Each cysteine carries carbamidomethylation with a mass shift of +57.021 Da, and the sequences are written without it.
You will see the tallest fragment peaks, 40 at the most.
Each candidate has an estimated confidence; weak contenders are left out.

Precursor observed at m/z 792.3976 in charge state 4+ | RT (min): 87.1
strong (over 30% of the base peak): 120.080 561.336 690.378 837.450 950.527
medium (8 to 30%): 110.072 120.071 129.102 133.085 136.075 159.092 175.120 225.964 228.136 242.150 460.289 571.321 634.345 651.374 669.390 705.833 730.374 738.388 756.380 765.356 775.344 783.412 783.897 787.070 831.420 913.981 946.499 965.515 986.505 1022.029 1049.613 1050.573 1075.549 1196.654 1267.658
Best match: QILNTVSNDAEDQTAADLAM(+15.99)VLFETATLR (probable, 90%)
Mods: oxidation on M20
Chemical formula: C134H220N36O50S
Monoisotopic mass: 3165.5500 Da
Bonds covered: 11 of 28
Interpreted peaks: 120.080 [imm(F)] | 175.120 [y1] | 228.136 [LN internal] | 242.150 [b2] | 460.289 [y4] | 561.336 [y5] | 634.345 [y11²⁺] | 651.374 [b6-H2O] | 669.390 [b6] | 690.378 [y6] | 837.450 [y7] | 950.527 [y8] | 1049.613 [y9] | 1196.654 [y10] | 1267.658 [y11]

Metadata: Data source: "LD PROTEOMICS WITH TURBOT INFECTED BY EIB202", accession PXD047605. The sample under study is from Scophthalmus maximus. Experimental condition: material: liver lipid droplets; time: 48 hours post-injection; treatment: PBS injection (control). Peptides were generated by digestion with trypsin. Mass spectrometer Q Exactive HF, fragmentation HCD.